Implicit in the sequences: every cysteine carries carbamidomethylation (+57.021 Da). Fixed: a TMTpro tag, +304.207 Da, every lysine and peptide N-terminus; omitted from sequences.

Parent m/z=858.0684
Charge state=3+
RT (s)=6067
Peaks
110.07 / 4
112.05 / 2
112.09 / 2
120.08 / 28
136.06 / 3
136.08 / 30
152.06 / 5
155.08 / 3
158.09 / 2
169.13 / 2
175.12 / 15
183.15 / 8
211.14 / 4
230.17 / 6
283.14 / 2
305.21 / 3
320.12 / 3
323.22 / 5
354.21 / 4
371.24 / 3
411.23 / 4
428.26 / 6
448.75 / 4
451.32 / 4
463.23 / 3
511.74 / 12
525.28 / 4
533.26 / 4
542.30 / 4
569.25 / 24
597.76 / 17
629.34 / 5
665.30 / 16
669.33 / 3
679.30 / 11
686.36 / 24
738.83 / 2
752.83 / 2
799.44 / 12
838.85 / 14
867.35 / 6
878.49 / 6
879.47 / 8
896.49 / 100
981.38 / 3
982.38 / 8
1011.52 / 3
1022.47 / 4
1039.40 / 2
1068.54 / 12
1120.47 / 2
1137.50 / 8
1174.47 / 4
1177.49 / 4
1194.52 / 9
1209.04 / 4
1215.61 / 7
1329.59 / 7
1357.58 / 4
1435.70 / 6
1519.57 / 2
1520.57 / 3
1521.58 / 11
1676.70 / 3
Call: M(ox)AAERGAGQQQSQEMMEVDR, less likely, 30%; FGLYHM(ox)TAHGDDVDFPIGYP, less likely, 15%
Observed mass: 2571.183 Da
Assigned peaks, assuming the first: 175.12 y1 +R, 879.47 b5, 158.09 y1-17, 1676.70 y15-17, 838.85 y15-17^2, 112.09 imm. R-17, 305.21 intact tag

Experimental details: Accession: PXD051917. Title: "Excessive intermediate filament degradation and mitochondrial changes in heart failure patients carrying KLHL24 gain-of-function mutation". Source species: Homo sapiens. The digesting enzyme was trypsin. The mass spectrometer used was Orbitrap Exploris 480, with HCD as the fragmentation method.